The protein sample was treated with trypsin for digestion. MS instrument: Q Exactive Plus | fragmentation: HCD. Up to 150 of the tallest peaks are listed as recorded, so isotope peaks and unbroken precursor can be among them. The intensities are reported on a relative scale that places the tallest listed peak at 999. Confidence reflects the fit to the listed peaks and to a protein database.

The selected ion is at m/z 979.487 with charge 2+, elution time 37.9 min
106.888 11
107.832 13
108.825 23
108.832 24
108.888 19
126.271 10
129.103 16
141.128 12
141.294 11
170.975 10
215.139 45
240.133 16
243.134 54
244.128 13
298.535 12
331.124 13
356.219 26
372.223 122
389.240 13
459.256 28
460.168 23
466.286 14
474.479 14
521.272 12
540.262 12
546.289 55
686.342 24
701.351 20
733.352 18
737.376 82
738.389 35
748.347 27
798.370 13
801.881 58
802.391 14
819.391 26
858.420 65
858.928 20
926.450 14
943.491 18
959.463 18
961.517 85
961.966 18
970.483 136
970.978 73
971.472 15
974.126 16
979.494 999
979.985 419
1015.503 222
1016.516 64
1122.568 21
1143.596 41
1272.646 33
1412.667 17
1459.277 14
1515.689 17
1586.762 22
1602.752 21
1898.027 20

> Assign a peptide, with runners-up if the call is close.
1) EIISNEEKPVASDSSPGAK - confident

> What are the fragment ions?
979.49 [parent++], 1015.50 [y11], 970.48 [parent-H2O++], 372.22 [y4], 970.98 [parent-H2O++ isotope], 858.42 [y17++], 801.88 [y16++], 546.29 [y6], 243.13 [b2], 215.14 [a2], 1143.60 [y12], 1272.65 [y13], 459.26 [y5], 748.35 [y8], 819.39 [y9], 356.22 [b3], 686.34 [b6], 460.17 [int SNEE], 1586.76 [b15], 1602.75 [y16], 1122.57 [b10-NH3], 701.35 [y14++], 858.93 [y17++ isotope], 943.49 [b8], 1412.67 [b13], 129.10 [y1-H2O], 971.47 [parent-H2O++ 2nd isotope], 926.45 [b8-NH3], 331.12 [int SNE], 540.26 [b5-NH3]

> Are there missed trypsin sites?
No missed cleavages.